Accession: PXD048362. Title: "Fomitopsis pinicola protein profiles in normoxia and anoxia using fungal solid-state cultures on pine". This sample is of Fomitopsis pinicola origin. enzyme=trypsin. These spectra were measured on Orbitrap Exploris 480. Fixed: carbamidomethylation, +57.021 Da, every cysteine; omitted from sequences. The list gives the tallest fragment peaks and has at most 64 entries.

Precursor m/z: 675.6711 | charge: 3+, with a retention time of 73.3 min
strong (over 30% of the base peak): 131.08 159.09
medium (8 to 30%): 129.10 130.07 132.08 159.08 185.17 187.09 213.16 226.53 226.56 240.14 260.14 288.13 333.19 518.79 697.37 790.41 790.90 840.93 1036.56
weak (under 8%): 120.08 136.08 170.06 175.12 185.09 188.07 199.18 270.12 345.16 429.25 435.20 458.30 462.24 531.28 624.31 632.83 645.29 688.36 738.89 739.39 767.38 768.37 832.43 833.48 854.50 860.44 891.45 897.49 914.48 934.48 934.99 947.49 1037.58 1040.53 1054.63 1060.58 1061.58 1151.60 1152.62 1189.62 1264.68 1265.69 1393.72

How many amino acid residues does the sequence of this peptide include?
16 amino acid residues.

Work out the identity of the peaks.
m/z 333.19: y_2
m/z 462.24: y_3
m/z 767.38: y_6
m/z 1036.56: y_8
m/z 518.79: y_8++
m/z 1151.60: y_9
m/z 1264.68: y_10
m/z 632.83: y_10++
m/z 1393.72: y_11
m/z 697.37: y_11++
m/z 790.41: y_12++
m/z 840.93: y_13++
m/z 159.08: b_2
m/z 345.16: b_3
m/z 187.09: y_1-H2O
m/z 688.36: y_11-H2O++
m/z 131.08: a_2
m/z 260.14: WT-CO internal
m/z 270.12: WT-H2O internal
m/z 288.13: WT internal
m/z 435.20: PAHE internal
m/z 159.09: imm W

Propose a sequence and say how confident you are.
SAWTWELDLRPAHEKW
ID confidence: 99%

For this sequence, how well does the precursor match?
That is an error of +0.5 ppm, since the calculated m/z is 675.6708.

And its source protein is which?
Short-chain dehydrogenase/reductase SDR (DAEQUDRAFT_730177, A0A165N3U2, Daedalea quercina), residues 245 to 260 (shared; other genes: 2).